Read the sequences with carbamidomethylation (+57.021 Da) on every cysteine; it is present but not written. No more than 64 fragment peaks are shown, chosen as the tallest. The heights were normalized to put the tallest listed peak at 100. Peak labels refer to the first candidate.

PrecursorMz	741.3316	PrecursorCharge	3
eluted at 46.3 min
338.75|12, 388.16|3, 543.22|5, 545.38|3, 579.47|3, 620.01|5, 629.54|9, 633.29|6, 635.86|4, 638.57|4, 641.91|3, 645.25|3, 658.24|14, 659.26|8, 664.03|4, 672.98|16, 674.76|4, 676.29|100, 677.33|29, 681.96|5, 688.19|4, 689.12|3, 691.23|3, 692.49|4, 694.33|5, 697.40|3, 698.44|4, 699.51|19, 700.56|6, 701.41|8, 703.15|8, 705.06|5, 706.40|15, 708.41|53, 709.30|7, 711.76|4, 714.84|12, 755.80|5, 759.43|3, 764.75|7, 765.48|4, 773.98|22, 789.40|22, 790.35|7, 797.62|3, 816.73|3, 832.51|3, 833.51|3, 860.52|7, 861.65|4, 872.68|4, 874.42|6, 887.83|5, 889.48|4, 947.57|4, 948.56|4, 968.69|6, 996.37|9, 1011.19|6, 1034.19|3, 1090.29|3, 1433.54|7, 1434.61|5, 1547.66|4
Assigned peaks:
| m/z | ion |
|---|---|
| 676.29 | y6 |
| 338.75 | y6 2+ |
| 789.40 | y7 |
| 860.52 | y8 |
| 947.57 | y9 |
| 674.76 | y13 2+ |
| 543.22 | b5 |
| 658.24 | b6 |
| 759.43 | b7 |
| 874.42 | b8 |
| 545.38 | b10 2+ |
| 1433.54 | b14 |
| 1547.66 | y15-NH3 |
| 629.54 | b12-H2O 2+ |
| 672.98 | b13-H2O 2+ |
| 708.41 | b14-H2O 2+ |
| 773.98 | b15 2+ or y15-H2O 2+ |
| 677.33 | y6 M+1 |
| 790.35 | y7 M+1 |
| 861.65 | y8 M+1 |
| 1434.61 | b14 M+1 |
Leading candidate: LQDDADTDNTGESALPTMTAR, 0.90
Modifications: none | Elemental formula: C88H144N26O39S | Calculated monoisotopic mass: 2220.9805 Da | Share of listed intensity explained: 60% | Bonds covered: 9 of 20 | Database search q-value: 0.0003 | Observed mass: 2220.973 Da

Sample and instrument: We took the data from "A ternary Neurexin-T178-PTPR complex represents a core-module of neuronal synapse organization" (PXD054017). Species listed for the study: Mus musculus and Rattus norvegicus. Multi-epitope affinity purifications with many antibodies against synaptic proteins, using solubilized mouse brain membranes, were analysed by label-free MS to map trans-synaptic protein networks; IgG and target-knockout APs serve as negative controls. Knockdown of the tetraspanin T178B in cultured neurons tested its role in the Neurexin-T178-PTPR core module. Conditions of this sample: material: brain membrane fraction; treatment: affinity purification with anti-PTPRS; method: Orbitrap Elite, CID top10. Proteolysis: trypsin. Fragmentation = CID. Fragment masses are of low resolution, good to about 0.5 m/z.